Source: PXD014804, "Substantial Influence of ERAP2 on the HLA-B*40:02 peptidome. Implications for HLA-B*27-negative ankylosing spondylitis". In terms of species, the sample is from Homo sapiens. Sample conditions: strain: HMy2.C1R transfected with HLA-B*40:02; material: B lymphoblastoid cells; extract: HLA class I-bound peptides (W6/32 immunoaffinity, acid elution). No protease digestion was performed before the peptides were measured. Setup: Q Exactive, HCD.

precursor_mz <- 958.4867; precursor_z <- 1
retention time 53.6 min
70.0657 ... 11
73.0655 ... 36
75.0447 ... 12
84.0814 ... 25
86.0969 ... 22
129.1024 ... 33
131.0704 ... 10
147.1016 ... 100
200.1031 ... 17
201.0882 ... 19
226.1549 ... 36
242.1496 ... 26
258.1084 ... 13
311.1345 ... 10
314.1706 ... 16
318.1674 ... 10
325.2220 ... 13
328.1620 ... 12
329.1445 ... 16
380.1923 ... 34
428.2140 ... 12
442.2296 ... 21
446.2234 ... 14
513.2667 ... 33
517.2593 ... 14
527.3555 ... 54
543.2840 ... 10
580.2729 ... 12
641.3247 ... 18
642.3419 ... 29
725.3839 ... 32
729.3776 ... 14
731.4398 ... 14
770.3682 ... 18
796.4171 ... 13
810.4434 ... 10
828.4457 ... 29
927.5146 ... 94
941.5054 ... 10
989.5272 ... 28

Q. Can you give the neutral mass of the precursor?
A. 957.479 Da, found by subtracting 1.00728 from the m/z and multiplying the difference by 1.

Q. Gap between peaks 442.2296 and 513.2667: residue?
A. Between the peaks lies a gap of 71.0371, matching alanine (A), for which the residue mass is 71.0371.

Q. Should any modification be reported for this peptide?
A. No modification to report.

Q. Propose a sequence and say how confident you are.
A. AELQAQEGL
How sure: high, 99%
Other contenders: none close

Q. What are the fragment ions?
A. 86.0969 immonium L/I, 201.0882 b2, 311.1345 AQE-H2O internal, 314.1706 b3, 318.1674 y3, 328.1620 QAQ internal, 329.1445 AQE internal, 428.2140 y4-H2O, 442.2296 b4, 446.2234 y4, 513.2667 b5, 517.2593 y5, 641.3247 b6, 770.3682 b7

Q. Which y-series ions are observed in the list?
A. y3, y4 and y5.

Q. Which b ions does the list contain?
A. b2, b3, b4, b5, b6 and b7.